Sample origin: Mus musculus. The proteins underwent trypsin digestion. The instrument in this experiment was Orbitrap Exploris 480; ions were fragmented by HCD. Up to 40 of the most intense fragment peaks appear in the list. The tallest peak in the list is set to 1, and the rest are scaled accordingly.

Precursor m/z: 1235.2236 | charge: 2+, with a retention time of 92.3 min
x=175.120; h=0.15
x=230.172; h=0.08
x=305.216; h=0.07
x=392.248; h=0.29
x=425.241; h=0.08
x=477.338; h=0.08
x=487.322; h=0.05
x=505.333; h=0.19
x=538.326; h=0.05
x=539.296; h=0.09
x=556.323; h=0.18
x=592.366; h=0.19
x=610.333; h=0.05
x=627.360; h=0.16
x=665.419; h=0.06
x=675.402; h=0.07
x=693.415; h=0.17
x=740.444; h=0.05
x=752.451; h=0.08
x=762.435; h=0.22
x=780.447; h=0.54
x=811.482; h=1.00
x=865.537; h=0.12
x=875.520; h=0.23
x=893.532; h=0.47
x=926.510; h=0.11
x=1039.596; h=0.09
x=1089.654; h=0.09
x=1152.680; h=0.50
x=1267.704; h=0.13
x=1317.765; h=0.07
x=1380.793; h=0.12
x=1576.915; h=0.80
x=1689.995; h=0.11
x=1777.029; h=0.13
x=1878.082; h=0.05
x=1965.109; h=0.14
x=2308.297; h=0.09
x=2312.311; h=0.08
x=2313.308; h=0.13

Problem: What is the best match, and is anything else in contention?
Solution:
  (+304.21)-SISTSLPVLDLIDAIAPNAVR: 0.99

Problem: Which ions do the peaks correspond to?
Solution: 175.120 is y(1); 305.216 is whole tag; 392.248 is b(1); 425.241 is PVLD internal; 477.338 is a(2); 487.322 is b(2)-H2O; 505.333 is b(2); 538.326 is PVLDL internal; 539.296 is y(5)-NH3; 556.323 is y(5); 592.366 is b(3); 610.333 is y(6)-NH3; 627.360 is y(6); 665.419 is a(4); 675.402 is b(4)-H2O; 693.415 is b(4); 740.444 is y(7); 752.451 is a(5); 762.435 is b(5)-H2O; 780.447 is b(5); 811.482 is y(8); 865.537 is a(6); 875.520 is b(6)-H2O; 893.532 is b(6); 926.510 is y(9); 1039.596 is y(10); 1089.654 is b(8); 1152.680 is y(11); 1267.704 is y(12); 1317.765 is b(10); 1380.793 is y(13); 1576.915 is y(15); 1689.995 is y(16); 1777.029 is y(17); 1878.082 is y(18); 1965.109 is y(19)

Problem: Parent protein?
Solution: Plastin-1 (Pls1, Q3V0K9), residues 547 to 567.